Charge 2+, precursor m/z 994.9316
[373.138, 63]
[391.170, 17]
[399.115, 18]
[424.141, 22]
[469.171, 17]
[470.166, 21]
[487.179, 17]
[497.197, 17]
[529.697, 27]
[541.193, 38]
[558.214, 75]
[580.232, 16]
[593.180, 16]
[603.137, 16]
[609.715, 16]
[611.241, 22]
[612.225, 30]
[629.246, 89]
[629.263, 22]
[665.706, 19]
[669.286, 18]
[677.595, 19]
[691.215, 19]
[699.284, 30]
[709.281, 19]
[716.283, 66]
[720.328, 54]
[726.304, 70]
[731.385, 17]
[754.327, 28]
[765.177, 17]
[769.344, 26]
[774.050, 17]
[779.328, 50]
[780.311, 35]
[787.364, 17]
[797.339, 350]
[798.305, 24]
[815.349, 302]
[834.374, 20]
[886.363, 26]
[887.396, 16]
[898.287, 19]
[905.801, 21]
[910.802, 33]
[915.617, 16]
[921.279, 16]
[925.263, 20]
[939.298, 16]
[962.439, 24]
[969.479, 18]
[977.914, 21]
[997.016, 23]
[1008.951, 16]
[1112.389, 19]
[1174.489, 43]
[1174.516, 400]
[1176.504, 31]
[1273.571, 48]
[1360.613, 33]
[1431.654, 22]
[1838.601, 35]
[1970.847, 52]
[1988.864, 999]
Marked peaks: y6 720.328; y7 +N 834.374; y8 +Q 962.439; y10 +PD 1174.516; y11 +V 1273.571; y12 +S 1360.613; y13 +A 1431.654; b4 373.138; b5 +N 487.179; b6 +A 558.214; b7 +A 629.246; b8 +S 716.283; b9 +V 815.349; b5-H2O 469.171; b6-NH3 541.193; b7-H2O 611.241; b7-NH3 612.225; b9-H2O 797.339; precursor 1988.864
Sequence: AGDENAASVPDQNDLDAMR [secure]
Mods: none; Precursor error: -2.8 ppm; Bond coverage: 9 of 18; Source protein: Metalloprotease MmpA (mmpA, Q9A710); Species: Caulobacter vibrioides; Residues whose order the peaks leave open: A1-E4, P10-D11, D14-R19

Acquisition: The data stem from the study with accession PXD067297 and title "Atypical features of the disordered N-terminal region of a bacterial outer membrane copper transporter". Sample organism: Caulobacter vibrioides NA1000. Conditions of this sample: strain: NA1000; medium: PYE. Digest: trypsin. Measurements were performed with timsTOF Pro as the instrument.